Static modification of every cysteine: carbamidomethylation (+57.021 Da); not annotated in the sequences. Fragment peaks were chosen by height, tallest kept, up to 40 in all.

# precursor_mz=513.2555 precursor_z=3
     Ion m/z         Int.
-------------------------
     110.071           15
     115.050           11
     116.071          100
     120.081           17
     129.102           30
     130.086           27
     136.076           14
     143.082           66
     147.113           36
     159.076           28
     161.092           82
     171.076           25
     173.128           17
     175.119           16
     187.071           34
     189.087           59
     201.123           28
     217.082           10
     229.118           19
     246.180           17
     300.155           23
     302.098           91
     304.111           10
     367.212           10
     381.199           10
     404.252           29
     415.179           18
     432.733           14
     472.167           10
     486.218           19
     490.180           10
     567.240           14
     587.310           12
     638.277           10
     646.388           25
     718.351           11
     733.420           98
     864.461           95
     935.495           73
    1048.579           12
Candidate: STDADLAMSK[GG]SAVK (99%)
Error: -0.5 ppm | Backbone bonds with an ion: 10 of 13 | Protein's organism: Mus musculus | Observed mass: 1536.745 Da | Order not shown by the fragments: S1-T2, A4-D5, S11-A12
What each peak is: 147.113 = y1; 246.180 = y2; 404.252 = y4; 646.388 = y5; 733.420 = y6; 367.212 = y6++; 864.461 = y7; 432.733 = y7++; 935.495 = y8; 1048.579 = y9; 189.087 = b2; 304.111 = b3; 490.180 = b5; 129.102 = y1-H2O; 130.086 = y1-NH3; 171.076 = b2-H2O; 472.167 = b5-H2O; 638.277 = b12-NH3++; 161.092 = a2; 159.076 = internal SA; 187.071 = internal DA; 201.123 = internal DL-CO; 217.082 = internal TD; 229.118 = internal DL; 300.155 = internal ADL; 302.098 = internal DAD; 415.179 = internal DADL

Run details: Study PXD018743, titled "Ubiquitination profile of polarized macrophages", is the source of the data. The sample was taken from Mus musculus. Sample details: material: macrophages; treatment: interleukin-4; extract: K-ε-GG ubiquitin remnant peptide enrichment. The proteins had been digested by trypsin. Setup: Q Exactive, HCD.